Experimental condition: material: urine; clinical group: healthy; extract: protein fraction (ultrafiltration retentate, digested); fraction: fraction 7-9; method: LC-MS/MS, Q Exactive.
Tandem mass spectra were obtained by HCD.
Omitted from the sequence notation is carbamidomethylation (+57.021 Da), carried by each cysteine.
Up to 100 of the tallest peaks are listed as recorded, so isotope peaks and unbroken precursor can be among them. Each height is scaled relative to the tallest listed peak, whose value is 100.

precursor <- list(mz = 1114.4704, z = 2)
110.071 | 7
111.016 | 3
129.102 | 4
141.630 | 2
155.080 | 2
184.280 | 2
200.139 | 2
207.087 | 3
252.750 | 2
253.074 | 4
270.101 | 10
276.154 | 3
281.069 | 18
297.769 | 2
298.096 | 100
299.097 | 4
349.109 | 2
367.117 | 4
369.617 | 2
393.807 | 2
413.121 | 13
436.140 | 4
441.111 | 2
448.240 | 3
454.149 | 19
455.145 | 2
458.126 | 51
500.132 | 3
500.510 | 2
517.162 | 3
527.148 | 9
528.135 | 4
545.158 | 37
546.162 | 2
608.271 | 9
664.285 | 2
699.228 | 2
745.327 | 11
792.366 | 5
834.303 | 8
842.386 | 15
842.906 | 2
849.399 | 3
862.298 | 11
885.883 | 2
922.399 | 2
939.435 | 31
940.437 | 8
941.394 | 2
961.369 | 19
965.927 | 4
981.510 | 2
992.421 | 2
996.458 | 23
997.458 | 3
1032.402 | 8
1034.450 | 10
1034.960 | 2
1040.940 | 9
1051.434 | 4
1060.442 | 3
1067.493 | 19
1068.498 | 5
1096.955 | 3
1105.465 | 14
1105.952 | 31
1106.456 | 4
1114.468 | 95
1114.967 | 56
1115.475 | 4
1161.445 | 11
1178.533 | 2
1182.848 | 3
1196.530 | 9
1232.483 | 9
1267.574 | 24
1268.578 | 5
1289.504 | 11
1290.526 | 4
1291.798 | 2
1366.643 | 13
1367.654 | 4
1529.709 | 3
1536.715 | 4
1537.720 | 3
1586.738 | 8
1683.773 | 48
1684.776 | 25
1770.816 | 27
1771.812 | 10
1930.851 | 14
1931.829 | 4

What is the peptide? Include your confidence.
{"CHCSPGYVAEAGPPHCTAKE": "secure"}

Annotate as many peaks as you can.
110.071 (imm(H)), 155.080 (int PG), 200.139 (int AK), 270.101 (a(2)), 276.154 (y(2)), 298.096 (b(2)), 299.097 (b(2) isotope), 448.240 (y(4)), 458.126 (b(3)), 517.162 (a(4)), 527.148 (b(4)-18), 545.158 (b(4)), 546.162 (b(4) isotope), 608.271 (y(5)), 664.285 (int PPHCTA), 699.228 (b(6)), 745.327 (y(6)), 834.303 (a(7)), 842.386 (y(7)), 862.298 (b(7)), 922.399 (y(8)-17), 939.435 (y(8)), 940.437 (y(8) isotope), 961.369 (b(8)), 965.927 (y(18)^2), 996.458 (y(9)), 997.458 (y(9) isotope), 1032.402 (b(9)), 1034.450 (y(19)^2), 1034.960 (y(19)^2 isotope), 1040.940 (b(19)^2), 1067.493 (y(10)), 1068.498 (y(10) isotope), 1105.465 (prec-18^2), 1105.952 (prec-17^2), 1106.456 (prec-17^2 isotope), 1114.468 (prec^2), 1114.967 (prec^2 isotope), 1115.475 (prec^2 2nd isotope), 1161.445 (b(10)), 1178.533 (y(11)-18), 1196.530 (y(11)), 1232.483 (b(11)), 1267.574 (y(12)), 1268.578 (y(12) isotope), 1289.504 (b(12)), 1366.643 (y(13)), 1367.654 (y(13) isotope), 1529.709 (y(14)), 1586.738 (y(15)), 1683.773 (y(16)), 1684.776 (y(16) isotope), 1770.816 (y(17)), 1771.812 (y(17) isotope), 1930.851 (y(18))

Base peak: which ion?
For m/z 298.096, the assignment is b(2): the first 2 residues (CH), charge 1+.